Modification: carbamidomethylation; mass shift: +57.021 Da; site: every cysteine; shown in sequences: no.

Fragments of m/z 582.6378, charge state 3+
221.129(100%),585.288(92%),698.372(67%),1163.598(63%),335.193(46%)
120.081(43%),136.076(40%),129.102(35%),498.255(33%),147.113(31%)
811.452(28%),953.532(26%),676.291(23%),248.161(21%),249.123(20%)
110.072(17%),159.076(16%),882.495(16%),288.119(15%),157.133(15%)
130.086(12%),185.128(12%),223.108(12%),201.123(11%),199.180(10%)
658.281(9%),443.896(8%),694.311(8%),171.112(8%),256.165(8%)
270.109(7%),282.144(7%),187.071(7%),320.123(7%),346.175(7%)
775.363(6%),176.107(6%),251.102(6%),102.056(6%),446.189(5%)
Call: TFTGESAVAALLSYSTK, 0.99
Mods: none | Chemical formula: C78H124N18O27 | Cleavages seen: 11 of 16 | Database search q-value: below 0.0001 | Protein match: Phosphate acetyltransferase (pta, A0A0B7GS72) | Protein positions: 198-214
Marked peaks: Imm-E at 102.056; Imm-F at 120.081; y1-18 at 129.102; y1-17 at 130.086; Imm-Y at 136.076; y1 at 147.113; AL-28 internal at 157.133; TG internal at 159.076; AV internal at 171.112; AL internal at 185.128; GE internal at 187.071; LS internal at 201.123; a2 at 221.129; SY-28 internal at 223.108; y2 at 248.161; b2 at 249.123; SY internal at 251.102; AAL internal at 256.165; TGE-18 internal at 270.109; TGE internal at 288.119; y3 at 335.193; y4 at 498.255; y5 at 585.288; b7-18 at 676.291; b7 at 694.311; y6 at 698.372; b8-18 at 775.363; y7 at 811.452; y8 at 882.495; y9 at 953.532

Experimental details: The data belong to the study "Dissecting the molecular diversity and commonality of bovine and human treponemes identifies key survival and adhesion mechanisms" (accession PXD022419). Conditions of this sample: material: cell pellet. Digest: trypsin. Measured on Q Exactive.